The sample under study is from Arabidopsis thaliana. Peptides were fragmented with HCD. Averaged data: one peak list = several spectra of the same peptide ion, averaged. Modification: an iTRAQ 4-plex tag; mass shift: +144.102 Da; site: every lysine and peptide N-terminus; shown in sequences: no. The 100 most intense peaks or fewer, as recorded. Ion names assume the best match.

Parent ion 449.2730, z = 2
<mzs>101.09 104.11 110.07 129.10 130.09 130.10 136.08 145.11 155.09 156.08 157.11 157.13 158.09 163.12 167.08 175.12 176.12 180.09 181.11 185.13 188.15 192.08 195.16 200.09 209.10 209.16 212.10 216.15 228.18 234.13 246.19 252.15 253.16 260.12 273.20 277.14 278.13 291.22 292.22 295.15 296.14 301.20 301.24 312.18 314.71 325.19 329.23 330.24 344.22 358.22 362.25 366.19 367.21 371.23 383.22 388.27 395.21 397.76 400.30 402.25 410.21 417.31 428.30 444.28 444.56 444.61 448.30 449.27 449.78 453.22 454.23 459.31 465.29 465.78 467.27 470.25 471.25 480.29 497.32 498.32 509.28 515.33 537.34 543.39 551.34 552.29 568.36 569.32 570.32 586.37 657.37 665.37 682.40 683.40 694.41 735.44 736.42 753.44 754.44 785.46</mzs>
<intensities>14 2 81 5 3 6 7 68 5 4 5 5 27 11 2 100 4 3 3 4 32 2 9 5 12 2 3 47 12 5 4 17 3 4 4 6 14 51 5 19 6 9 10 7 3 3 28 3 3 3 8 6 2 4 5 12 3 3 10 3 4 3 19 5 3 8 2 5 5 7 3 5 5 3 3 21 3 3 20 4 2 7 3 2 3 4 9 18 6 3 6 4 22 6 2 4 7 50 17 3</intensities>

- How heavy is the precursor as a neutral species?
  The expression (m/z − 1.00728) × 2 evaluates to 896.531 Da.

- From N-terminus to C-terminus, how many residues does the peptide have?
  7 residues long.

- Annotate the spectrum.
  [(110.07, "imm. H"), (145.11, "intact tag"), (157.11, "y(1)-H2O"), (158.09, "y(1)-NH3"), (175.12, "y(1)"), (176.12, "y(1) iso1"), (181.11, "internal AH-CO"), (188.15, "a(1)"), (209.10, "internal AH"), (216.15, "b(1)"), (278.13, "internal SAH-H2O"), (295.15, "y(2)-NH3"), (296.14, "internal SAH"), (301.24, "a(2)"), (312.18, "y(2)"), (329.23, "b(2)"), (330.24, "b(2) iso1"), (366.19, "y(3)-NH3"), (371.23, "internal LVSA"), (383.22, "y(3)"), (395.21, "internal VSAH"), (400.30, "a(3)"), (428.30, "b(3)"), (449.27, "precursor(2+)"), (449.78, "precursor(2+) iso1"), (453.22, "y(4)-NH3"), (454.23, "y(4)-NH3 iso1"), (470.25, "y(4)"), (471.25, "y(4) iso1"), (497.32, "b(4)-H2O"), (498.32, "b(4)-H2O iso1"), (515.33, "b(4)"), (552.29, "y(5)-NH3"), (568.36, "b(5)-H2O"), (569.32, "y(5)"), (570.32, "y(5) iso1"), (586.37, "b(5)"), (665.37, "y(6)-NH3"), (682.40, "y(6)"), (683.40, "y(6) iso1")]

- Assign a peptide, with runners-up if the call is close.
  ALVSAHR 0.99

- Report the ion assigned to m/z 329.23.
  Assignment for m/z 329.23: b(2), i.e. the first 2 residues (AL), charge 1+.

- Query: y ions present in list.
  y1, y2, y3, y4, y5 and y6.